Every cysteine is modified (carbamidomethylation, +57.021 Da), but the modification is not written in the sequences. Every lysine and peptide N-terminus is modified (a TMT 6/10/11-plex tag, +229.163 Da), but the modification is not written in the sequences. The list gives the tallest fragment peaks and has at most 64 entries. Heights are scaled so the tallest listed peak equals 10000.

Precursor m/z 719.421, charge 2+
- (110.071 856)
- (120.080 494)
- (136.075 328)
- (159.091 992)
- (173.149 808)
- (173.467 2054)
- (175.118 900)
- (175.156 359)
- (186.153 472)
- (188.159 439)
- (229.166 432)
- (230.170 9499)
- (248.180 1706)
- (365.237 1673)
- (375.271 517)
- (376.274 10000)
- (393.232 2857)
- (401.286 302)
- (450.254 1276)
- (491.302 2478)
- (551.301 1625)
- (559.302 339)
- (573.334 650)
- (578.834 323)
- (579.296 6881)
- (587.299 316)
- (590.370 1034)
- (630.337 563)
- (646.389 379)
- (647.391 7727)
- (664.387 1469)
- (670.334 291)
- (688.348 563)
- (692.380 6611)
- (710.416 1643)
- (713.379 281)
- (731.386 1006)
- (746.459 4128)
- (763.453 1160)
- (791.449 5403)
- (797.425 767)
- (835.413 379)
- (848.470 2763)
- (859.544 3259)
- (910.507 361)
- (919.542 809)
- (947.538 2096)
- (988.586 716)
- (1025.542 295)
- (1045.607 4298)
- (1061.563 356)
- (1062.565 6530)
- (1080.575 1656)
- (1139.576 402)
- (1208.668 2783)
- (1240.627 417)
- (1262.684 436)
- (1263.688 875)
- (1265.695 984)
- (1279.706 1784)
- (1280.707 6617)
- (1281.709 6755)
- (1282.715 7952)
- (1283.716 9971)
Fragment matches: Imm-Y 136.08, intact tag 230.17, a1 365.24, y1 376.27, b1 393.23, b2 450.25, y2 491.30, a3 551.30, b3 579.30, y3 590.37, y4 647.39, a4 664.39, b4 692.38, prec-H2O²⁺ 710.42, y5 746.46, a5 763.45, b5 791.45, b6 848.47, y6 859.54, a7 919.54, b7 947.54, y7 988.59, y8 1045.61, b8 1062.57
Best hit: YGELVGVDK (very strong, 99%)
Modifications: only the fixed ones | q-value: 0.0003 | Source protein: NADH dehydrogenase [ubiquinone] 1 alpha subcomplex subunit (CTHT_0027690, G0S775) | Protein's organism: Chaetomium thermophilum | Neutral mass: 1436.827 Da | Stretches of unproven order: none
Likely co-fragmented peptide: ANSGATWTNDISHGDLIR, 3+, precursor 719.70. Ions: y1 175.12, y3 401.29, b4 559.30, y5 573.33, b5 630.34, b6 731.39, y7 797.43, y8 910.51, y9 1025.54, y10 1139.58, y11 1240.63

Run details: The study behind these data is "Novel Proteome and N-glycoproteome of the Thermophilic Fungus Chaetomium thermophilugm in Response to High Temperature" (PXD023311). Origin (species): Thermochaetoides thermophila. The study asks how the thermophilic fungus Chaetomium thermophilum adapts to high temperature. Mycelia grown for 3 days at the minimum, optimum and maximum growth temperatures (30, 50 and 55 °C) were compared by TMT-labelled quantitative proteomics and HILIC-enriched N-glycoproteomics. Sample conditions: strain: CGMCC 3.17990; material: mycelium; medium: CCM medium; time: 3 days growth; temperature: 30, 50 and 55 °C mixed in one TMT set; fraction: 17. Protease for the digest: trypsin. Instrument and fragmentation method: Q Exactive Plus, HCD.